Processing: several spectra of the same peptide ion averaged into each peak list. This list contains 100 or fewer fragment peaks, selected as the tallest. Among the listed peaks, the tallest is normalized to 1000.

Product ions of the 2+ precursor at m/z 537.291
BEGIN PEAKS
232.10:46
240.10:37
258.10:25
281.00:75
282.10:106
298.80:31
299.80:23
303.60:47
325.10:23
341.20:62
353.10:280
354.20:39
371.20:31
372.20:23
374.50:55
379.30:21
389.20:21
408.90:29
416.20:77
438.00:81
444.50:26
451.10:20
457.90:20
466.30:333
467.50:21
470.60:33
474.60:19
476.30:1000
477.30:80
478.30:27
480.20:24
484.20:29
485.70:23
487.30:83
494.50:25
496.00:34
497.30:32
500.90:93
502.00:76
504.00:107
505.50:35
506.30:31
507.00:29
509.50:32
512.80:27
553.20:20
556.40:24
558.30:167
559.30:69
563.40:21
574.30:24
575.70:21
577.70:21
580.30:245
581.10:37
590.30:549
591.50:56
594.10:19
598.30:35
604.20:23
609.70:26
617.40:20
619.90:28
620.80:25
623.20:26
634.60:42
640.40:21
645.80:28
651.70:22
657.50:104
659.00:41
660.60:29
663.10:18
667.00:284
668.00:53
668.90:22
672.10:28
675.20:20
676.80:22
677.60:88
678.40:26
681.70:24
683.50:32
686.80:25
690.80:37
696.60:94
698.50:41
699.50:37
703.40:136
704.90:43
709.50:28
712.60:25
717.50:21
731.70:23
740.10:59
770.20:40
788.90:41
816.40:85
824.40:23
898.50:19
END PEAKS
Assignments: 232.10: y2, 240.10: b2-18, 258.10: b2, 353.10: b3-18, 371.20: b3, 379.30: y3, 466.30: b4-18, 476.30: y4, 477.30: y4 13C, 484.20: b4, 580.30: b5-18, 590.30: y5, 598.30: b5, 703.40: y6, 816.40: y7, 824.40: b7-18
ID: EQLLNPFGR
Est. probability: 99%
Molecular formula: C48H76N14O14
Bonds covered: 6 of 8
From protein: tRNA (uracil(54)-C(5))-methyltransferase (SPAC4G8.07c, Q09833)
Protein positions: 362-370

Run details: Material from Schizosaccharomyces pombe was analysed. Fragmentation by CID. Fragments were measured at unit resolution, so match them within 0.5 m/z.